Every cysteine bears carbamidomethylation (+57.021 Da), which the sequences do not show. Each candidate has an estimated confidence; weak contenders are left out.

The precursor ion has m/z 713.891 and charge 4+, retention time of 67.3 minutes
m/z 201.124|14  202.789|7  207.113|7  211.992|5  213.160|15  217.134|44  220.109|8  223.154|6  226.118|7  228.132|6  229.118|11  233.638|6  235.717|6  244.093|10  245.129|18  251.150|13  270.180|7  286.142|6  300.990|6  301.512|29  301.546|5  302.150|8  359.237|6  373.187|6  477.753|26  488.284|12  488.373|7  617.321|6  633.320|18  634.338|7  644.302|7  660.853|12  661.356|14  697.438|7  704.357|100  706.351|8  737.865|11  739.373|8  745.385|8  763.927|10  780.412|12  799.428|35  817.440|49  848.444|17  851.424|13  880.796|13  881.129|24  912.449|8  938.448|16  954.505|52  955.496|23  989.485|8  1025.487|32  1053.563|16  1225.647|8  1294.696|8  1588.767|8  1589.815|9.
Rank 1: LVPFGAFVRVDEGIEGLVHISELAER, 90%
Elemental formula: C130H206N34O38; Theoretical neutral mass: 2851.5232 Da; Explained intensity: 58%; Cleavages seen: 10 of 25; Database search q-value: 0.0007; From protein: 30S ribosomal protein S1 (rpsA, A0ABY6I3I2); Neutral mass: 2851.535 Da
Annotated peaks: 704.357 y6; 954.505 y8; 817.440 y7; 217.134 internal PF-CO; 799.428 y22+++; 477.753 y8++; 881.129 y24+++ isotope; 245.129 internal PF; 848.444 y23+++; 1053.563 y9; 213.160 b2; 201.124 internal IS; 880.796 y24+++; 251.150 internal HI; 780.412 y21+++; 660.853 y24++++; 488.284 y4; 302.150 internal PFG; 270.180 internal GLV; 223.154 internal HI-CO; 617.321 y5; 373.187 internal PFGA

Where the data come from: Sample from Streptomyces peucetius subsp. caesius. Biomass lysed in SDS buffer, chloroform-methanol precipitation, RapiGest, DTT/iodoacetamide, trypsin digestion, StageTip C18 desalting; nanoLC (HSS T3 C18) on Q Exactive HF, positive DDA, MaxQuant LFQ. The digesting enzyme was trypsin. MS/MS on Q Exactive HF, fragmentation by HCD.